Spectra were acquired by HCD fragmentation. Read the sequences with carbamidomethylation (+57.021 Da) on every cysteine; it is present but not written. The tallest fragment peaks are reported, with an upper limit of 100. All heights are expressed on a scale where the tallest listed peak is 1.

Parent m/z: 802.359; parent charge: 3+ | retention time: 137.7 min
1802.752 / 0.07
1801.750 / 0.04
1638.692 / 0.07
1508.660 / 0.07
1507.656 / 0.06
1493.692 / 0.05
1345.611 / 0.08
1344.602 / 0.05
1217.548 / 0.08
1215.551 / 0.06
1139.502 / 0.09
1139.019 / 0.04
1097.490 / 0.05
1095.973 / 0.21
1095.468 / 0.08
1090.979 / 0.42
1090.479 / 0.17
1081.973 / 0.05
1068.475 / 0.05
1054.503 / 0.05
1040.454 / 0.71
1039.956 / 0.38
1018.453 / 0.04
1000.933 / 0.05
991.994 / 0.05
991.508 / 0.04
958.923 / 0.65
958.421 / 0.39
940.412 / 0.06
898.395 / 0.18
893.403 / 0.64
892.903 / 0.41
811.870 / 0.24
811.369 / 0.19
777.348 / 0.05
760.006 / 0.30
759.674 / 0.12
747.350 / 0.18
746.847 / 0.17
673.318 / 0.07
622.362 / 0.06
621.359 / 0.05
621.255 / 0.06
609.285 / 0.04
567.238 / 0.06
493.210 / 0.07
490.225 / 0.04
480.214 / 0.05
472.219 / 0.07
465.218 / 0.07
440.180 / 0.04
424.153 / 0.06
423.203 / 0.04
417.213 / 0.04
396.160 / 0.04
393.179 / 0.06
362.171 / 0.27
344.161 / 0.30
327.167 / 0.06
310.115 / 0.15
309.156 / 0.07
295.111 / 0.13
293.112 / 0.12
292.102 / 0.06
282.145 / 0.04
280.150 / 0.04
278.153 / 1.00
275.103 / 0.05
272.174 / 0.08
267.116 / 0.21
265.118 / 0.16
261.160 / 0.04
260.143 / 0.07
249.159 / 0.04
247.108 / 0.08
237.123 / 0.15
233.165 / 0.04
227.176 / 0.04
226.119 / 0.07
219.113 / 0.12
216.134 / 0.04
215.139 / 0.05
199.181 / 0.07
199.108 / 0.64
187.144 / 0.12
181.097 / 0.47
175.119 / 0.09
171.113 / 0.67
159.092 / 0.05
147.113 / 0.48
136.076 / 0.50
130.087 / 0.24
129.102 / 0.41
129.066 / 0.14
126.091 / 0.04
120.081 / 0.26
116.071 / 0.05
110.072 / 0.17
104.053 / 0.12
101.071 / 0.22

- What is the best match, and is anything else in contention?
  GAPTYMYEFQYRPSFSSDMK 99%

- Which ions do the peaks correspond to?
  y(1) +K 147.11, y(2) +M 278.15, y(3) +D 393.18, y(4) +S 480.21, y(5) +S 567.24, y(8) +PSF 898.40, y(9) +R 1054.50, y(10) +Y 1217.55, y(10)^2+ 609.29, y(11) +Q 1345.61, y(11)^2+ 673.32, y(12)^2+ +F 746.85, y(13)^2+ +E 811.37, y(14)^2+ +Y 892.90, y(15)^2+ +M 958.42, y(16)^2+ +Y 1039.96, y(17)^2+ +T 1090.48, y(18)^2+ +P 1139.02, y(18)^3+ 759.67, b(2) +GA 129.07, b(3) +P 226.12, b(4) +T 327.17, b(5) +Y 490.23, b(12) 1507.66, y(1)-H2O 129.10, y(1)-NH3 130.09, y(2)-H2O 260.14, y(17)-NH3^2+ 1081.97, b(4)-H2O 309.16, b(5)-H2O 472.22, a(2) 101.07, internal PTY-H2O 344.16, internal PTY 362.17, internal TYM 396.16, internal MYE 424.15, internal YEF 440.18, internal PTYM 493.21, internal PSFSSD 621.26, immonium M 104.05, immonium F 120.08, immonium Y 136.08, y(12)^2+ iso1 747.35, y(18)^3+ iso1 760.01, y(13)^2+ iso1 811.87, y(14)^2+ iso1 893.40, y(15)^2+ iso1 958.92, y(16)^2+ iso1 1040.45, y(17)^2+ iso1 1090.98, b(12) iso1 1508.66